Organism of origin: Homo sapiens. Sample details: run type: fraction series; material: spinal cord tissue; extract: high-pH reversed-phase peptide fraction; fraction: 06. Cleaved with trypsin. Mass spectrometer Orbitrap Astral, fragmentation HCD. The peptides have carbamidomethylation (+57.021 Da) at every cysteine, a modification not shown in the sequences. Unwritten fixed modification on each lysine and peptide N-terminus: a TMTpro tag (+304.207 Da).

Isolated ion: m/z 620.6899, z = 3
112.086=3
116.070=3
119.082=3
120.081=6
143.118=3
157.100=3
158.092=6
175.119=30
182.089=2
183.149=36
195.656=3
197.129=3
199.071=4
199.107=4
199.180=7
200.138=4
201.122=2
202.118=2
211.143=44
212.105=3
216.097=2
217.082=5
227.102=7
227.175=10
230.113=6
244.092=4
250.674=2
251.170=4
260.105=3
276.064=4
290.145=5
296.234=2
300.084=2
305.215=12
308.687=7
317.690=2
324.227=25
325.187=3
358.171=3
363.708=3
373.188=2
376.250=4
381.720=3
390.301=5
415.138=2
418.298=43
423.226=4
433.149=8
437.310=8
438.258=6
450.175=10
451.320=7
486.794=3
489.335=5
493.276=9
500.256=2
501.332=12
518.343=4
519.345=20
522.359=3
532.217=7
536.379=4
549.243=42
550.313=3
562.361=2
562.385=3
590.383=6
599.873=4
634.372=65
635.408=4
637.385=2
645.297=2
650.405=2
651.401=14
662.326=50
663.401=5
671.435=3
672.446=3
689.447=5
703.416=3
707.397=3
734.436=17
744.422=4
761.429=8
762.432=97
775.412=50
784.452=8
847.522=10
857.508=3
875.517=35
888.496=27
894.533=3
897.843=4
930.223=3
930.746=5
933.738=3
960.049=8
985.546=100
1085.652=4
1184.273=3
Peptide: LTDQLPLIIVCDR
Chance of being right: 99%
Monoisotopic mass: 1859.0511 Da
Precursor mass error: -1.7 ppm
Bonds covered: 12 of 12
Measured neutral mass: 1859.048 Da
Order not fixed by the main ion series: none
Peak annotations: 112.09 imm(R-NH3), 158.09 y1-NH3, 175.12 y1, 183.15 internal LP-CO, 199.07 internal TD-H2O, 199.18 internal LI-CO, 211.14 internal LP, 216.10 internal DQ-CO, 217.08 internal TD, 227.18 internal LI, 244.09 internal DQ, 260.11 internal VC, 276.06 internal CD, 290.15 y2, 305.22 cleaved tag, 324.23 internal LPL, 373.19 internal IVC, 390.30 a1, 418.30 b1, 433.15 y3-NH3, 437.31 internal LPLI, 450.18 y3, 493.28 y8^2, 501.33 b2-H2O, 519.35 b2, 532.22 y4-NH3, 536.38 internal PLIIV, 549.24 y4, 634.37 b3, 645.30 y5-NH3, 662.33 y5, 734.44 a4, 744.42 b4-H2O, 762.43 b4, 775.41 y6, 847.52 a5, 857.51 b5-H2O, 875.52 b5, 888.50 y7, 985.55 y8, 1085.65 b7